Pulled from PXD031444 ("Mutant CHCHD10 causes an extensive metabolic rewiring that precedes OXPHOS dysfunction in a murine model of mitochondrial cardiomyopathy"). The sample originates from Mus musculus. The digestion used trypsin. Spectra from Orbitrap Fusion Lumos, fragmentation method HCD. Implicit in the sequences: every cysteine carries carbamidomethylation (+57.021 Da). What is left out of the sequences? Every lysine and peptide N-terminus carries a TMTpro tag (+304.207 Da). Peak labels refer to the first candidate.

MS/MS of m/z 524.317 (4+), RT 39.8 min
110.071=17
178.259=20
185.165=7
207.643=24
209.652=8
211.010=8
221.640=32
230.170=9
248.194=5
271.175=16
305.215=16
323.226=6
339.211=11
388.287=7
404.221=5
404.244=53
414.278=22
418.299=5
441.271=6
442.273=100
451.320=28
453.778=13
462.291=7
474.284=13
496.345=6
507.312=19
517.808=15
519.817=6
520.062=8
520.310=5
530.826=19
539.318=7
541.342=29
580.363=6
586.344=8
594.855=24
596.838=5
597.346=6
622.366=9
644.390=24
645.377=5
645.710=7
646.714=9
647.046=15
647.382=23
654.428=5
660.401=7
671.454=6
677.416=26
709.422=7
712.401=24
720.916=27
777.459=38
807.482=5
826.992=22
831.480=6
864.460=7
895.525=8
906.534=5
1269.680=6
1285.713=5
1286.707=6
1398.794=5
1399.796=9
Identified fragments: H immonium 110.071; b1^2 221.640; b2^2 271.175; cleaved tag 305.215; y3^2 339.211; b4^2 404.244; a1 414.278; b1 442.273; y1 451.320; b5^2 453.778; y5^2 474.284; b6^2 517.808; parent-H2O^4 519.817; parent-NH3^4 520.062; parent-NH3^4+i 520.310; y6^2 530.826; b2 541.342; y2 580.363; y7-NH3^2 586.344; y7^2 594.855; b8-H2O^2 622.366; y8^2 644.390; b3 654.428; y3 677.416; b9^2 709.422; y9-NH3^2 712.401; y9^2 720.916; y10^2 777.459; b4 807.482; y11^2 826.992
Best match: HVLH[Oxidation]VQLNRPEK
Estimated probability: 0.90
PTMs: oxidation on H4
Molecular formula: C81[13C]14H158N24[15N]4O24
Calculated monoisotopic mass: 2093.2355 Da
Explained intensity: 69%
Cleavages seen: 10 of 11
From protein: Delta(3,5)-Delta(2,4)-dienoyl-CoA isomerase, mitochondrial (Ech1, O35459)
Residues: 65-76